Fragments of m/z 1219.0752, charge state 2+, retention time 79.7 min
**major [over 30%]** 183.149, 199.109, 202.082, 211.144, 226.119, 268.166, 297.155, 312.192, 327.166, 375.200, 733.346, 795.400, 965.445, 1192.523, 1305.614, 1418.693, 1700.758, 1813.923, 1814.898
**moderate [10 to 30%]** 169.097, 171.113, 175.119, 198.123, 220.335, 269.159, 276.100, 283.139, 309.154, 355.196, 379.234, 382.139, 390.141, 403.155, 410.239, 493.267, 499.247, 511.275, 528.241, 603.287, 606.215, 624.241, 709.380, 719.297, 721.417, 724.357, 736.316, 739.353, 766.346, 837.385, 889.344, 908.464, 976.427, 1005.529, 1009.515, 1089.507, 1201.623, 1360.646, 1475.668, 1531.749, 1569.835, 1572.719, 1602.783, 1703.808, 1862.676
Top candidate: AYM[Oxidation]QNPNAIILCIQDGSVDAER
Match confidence: very high
Share of listed intensity explained: 27%
Bond coverage: 11 of 21
Protein: Dynamin-like GTPase OPA1, mitochondrial (OPA1, O60313)
Taxon: Homo sapiens
Order taken from the database: A1-M3, Q4-N5, P6-A8, Q14-D15, G16-D19, A20-E21
Peak annotations: 175.119: y1, 283.139: int(PNA), 375.200: y3, 382.139: b3, 390.141: int(M[Oxidation]QN), 624.241: b5, 733.346: y7, 889.344: b8-NH3, 976.427: y9, 1089.507: y10, 1192.523: y11, 1305.614: y12, 1418.693: y13, 1531.749: y14, 1813.923: y17

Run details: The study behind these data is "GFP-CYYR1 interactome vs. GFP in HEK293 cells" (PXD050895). Organism: Homo sapiens. Sample conditions: strain: HEK293; material: cell lysate; extract: GFP-Trap affinity pull-down. Proteolysis: trypsin. Recorded with HCD fragmentation (instrument: Q Exactive HF-X).